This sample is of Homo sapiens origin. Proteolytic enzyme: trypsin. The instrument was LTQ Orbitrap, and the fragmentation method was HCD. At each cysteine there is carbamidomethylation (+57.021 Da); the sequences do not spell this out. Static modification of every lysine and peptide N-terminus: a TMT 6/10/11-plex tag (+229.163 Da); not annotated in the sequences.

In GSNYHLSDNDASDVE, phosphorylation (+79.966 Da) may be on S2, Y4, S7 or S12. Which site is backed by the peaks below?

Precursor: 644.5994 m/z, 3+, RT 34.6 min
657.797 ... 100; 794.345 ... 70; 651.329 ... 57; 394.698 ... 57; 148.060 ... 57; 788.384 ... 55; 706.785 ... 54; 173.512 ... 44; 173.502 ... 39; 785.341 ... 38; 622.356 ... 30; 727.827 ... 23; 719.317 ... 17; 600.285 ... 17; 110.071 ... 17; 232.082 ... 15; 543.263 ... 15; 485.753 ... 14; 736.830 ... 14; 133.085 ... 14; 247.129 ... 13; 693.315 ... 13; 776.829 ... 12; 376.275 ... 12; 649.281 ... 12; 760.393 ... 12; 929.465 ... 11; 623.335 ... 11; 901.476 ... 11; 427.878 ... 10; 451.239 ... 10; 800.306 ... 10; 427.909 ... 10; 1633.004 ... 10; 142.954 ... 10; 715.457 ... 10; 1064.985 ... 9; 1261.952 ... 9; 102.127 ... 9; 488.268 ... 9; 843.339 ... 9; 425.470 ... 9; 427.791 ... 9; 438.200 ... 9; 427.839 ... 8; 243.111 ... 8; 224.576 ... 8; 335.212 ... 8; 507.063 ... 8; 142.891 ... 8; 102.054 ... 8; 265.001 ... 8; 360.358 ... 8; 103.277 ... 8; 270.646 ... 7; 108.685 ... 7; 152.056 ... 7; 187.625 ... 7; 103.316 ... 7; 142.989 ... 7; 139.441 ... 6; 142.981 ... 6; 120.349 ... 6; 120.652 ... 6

The fragment evidence, b5(2+) at 394.698, b4 at 651.329 and b5 at 788.384, agrees with S7 but not with Y4. S7, not S2, is consistent with b5(2+) at 394.698, b4 at 651.329 and b5 at 788.384. Ion(s) b9(2+) at 649.281 and b10(2+) at 706.785: match for S7, no match for S12. Site = S7; peptide = GSNYHLS[Phospho]DNDASDVE.

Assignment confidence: near certain, 99%
Ions assigned: imm(E) at 102.054; imm(H) at 110.071; y1 at 148.060; y2 at 247.129; b5(2+) at 394.698; b6(2+) at 451.239; b7-H3PO4(2+) at 485.753; b3 at 488.268; b8-H3PO4(2+) at 543.263; b9-H3PO4(2+) at 600.285; a4 at 623.335; b9(2+) at 649.281; b4 at 651.329; b10-H3PO4(2+) at 657.797; b11-H3PO4(2+) at 693.315; b10(2+) at 706.785; b12-H3PO4(2+) at 736.830; a5 at 760.393; b12-H2O(2+) at 776.829; b5 at 788.384; b13-H3PO4(2+) at 794.345; b13(2+) at 843.339; b6 at 901.476